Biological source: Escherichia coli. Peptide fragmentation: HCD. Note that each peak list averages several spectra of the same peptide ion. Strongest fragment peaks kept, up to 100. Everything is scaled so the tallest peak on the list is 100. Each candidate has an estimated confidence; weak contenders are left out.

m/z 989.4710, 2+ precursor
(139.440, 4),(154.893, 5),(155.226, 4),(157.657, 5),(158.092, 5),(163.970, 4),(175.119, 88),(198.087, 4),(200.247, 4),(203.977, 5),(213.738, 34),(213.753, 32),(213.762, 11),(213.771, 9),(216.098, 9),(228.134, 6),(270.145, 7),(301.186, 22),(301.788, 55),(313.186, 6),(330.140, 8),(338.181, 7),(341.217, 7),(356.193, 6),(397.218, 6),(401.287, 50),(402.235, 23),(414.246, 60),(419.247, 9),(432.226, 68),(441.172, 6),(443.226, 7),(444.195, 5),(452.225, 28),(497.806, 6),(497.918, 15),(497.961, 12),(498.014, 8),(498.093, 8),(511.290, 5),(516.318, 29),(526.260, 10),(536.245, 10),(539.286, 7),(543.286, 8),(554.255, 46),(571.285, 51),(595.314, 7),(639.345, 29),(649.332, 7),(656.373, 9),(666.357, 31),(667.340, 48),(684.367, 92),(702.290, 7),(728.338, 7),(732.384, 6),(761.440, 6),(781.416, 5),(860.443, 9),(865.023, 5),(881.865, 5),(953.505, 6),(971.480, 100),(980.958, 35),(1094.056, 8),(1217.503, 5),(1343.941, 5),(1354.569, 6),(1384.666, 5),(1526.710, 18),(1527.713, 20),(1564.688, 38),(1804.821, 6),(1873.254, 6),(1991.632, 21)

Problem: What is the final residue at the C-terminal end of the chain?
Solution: That is arginine (R).

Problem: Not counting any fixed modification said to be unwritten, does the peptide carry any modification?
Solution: Yes, it is modified: carbamidomethylation on C10.

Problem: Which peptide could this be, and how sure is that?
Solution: {"SGIRPLHQNC(+57.02)SFENYR": 0.99}

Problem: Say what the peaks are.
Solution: 175.12 [y1]; 338.18 [y2]; 452.23 [y3]; 728.34 [y5]; 1217.50 [y9]; 1354.57 [y10]; 1564.69 [y12]; 414.25 [b4]; 511.29 [b5]; 761.44 [b7]; 1526.71 [b13]; 158.09 [y1-17]; 397.22 [b4-17]; 980.96 [p-17^2]; 1527.71 [b13 iso1]

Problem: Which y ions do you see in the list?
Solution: y1, y2, y3, y5, y9, y10 and y12.

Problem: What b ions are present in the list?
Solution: b4, b5, b7 and b13.

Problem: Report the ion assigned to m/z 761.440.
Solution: m/z 761.440: b7, the first 7 residues (SGIRPLH), charge 1+.